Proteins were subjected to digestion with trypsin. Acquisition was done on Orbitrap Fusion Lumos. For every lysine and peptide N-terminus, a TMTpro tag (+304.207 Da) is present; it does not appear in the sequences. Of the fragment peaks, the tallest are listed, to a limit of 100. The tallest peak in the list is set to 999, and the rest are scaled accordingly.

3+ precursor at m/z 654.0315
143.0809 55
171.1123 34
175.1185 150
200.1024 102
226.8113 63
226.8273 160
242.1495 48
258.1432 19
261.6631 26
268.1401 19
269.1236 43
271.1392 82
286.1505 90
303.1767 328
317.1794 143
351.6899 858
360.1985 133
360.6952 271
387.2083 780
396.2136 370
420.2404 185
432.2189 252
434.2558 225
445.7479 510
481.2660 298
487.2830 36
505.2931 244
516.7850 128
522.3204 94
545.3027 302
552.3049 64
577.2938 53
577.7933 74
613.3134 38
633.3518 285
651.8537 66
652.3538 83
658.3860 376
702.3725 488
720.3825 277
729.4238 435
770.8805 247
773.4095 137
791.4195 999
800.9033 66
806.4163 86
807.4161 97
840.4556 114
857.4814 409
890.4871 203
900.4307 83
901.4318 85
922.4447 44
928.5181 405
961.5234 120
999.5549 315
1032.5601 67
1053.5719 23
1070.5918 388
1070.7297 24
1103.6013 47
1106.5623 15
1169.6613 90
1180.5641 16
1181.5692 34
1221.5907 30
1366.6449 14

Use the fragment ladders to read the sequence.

The precursor ion at m/z 654.0315 carries charge 3+, so its neutral mass is 1959.073 Da.

The y-ion series, read from the C-terminus, with a start of 19.018 (water plus a proton):
y1 175.1185: +156.1007 = R
y2 303.1767: +128.0582 = Q
y3 432.2189: +129.0422 = E
y4 545.3027: +113.0838 = L/I
y5 658.3860: +113.0833 = L/I
y6 729.4238: +71.0378 = A
y7 857.4814: +128.0576 = Q
y8 928.5181: +71.0367 = A
y9 999.5549: +71.0368 = A
y10 1070.5918: +71.0369 = A
y11 1169.6613: +99.0695 = V
Gap between the last y ion and the whole peptide (MH+): 790.42 = a gap that this step does not resolve

Reading from the N-terminal end, the b series starts at a proton (1.007):
b1 434.2558: +433.2485 = E with the terminal +304.21
b2 505.2931: +71.0373 = A
b3 633.3518: +128.0587 = Q
b4 720.3825: +87.0307 = S
b5 791.4195: +71.0370 = A
b6 890.4871: +99.0676 = V
b7 961.5234: +71.0363 = A
b8 1032.5601: +71.0367 = A
b9 1103.6013: +71.0412 = A

Peptide: EAQSAVAAAQALLEQR | calculated mass: 1959.071 Da. The masses do not tell L from I, so that choice is not read from the ladders.

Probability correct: 0.99
Fragment annotation: y1 175.1185 | y2 303.1767 | y3 432.2189 | y4 545.3027 | y5 658.3860 | y6 729.4238 | y7 857.4814 | y8 928.5181 | y9 999.5549 | y10 1070.5918 | y11 1169.6613 | b1 434.2558 | b2 505.2931 | b3 633.3518 | b4 720.3825 | b5 791.4195 | b6 890.4871 | b7 961.5234 | b8 1032.5601 | b9 1103.6013 | y2-NH3 286.1505 | y7-NH3 840.4556 | y7-H2O++ 420.2404 | y10-NH3 1053.5719 | b2-H2O 487.2830 | b4-H2O 702.3725 | b5-H2O 773.4095 | internal AA 143.0809 | internal AV 171.1123 | internal AQ 200.1024 | internal AVA 242.1495 | internal SAV 258.1432 | internal AAQ 271.1392